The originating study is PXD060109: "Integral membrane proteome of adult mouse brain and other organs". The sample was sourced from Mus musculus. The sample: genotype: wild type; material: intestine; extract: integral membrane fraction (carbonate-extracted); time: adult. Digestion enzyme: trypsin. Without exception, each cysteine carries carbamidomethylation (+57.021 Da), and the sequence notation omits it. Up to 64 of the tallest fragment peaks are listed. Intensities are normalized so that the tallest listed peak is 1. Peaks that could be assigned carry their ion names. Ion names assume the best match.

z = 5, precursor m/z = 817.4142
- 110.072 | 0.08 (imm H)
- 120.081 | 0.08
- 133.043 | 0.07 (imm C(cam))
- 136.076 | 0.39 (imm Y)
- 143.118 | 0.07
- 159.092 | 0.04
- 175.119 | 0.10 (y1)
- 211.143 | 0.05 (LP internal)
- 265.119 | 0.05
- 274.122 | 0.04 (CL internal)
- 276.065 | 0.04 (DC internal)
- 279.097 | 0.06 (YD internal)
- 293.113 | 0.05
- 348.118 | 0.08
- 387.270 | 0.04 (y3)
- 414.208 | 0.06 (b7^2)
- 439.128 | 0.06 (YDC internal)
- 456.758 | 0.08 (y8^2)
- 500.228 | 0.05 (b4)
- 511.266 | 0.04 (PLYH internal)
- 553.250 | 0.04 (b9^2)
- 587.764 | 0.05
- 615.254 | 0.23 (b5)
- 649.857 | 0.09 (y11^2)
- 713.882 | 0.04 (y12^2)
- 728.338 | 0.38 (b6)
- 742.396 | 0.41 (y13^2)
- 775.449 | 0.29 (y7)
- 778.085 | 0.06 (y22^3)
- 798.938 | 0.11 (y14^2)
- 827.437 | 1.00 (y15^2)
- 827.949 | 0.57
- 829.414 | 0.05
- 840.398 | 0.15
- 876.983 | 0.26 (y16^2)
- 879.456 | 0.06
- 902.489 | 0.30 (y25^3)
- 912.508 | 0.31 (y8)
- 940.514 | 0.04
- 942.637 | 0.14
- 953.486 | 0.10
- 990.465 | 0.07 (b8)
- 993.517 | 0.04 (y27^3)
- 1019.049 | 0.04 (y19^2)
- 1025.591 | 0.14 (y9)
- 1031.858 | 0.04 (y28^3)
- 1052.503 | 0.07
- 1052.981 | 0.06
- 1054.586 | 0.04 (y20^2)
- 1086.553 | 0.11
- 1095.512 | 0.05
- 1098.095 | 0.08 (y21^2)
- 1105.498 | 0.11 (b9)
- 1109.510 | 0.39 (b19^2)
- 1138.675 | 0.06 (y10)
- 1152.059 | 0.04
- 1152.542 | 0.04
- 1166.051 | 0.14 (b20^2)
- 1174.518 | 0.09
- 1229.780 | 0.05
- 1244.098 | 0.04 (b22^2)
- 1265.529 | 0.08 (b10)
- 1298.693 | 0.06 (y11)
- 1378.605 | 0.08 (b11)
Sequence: MRPDDIVYDCLPLYHSAGNIVGIGQCLLHGMTVVIR (very strong, 99%)
Modified residues: only the fixed ones
Elemental formula: C179H288N50O51S4
Monoisotopic mass: 4082.0362 Da
Mass error: -0.4 ppm
Bonds covered: 25 of 35
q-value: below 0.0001
Precursor neutral mass: 4082.035 Da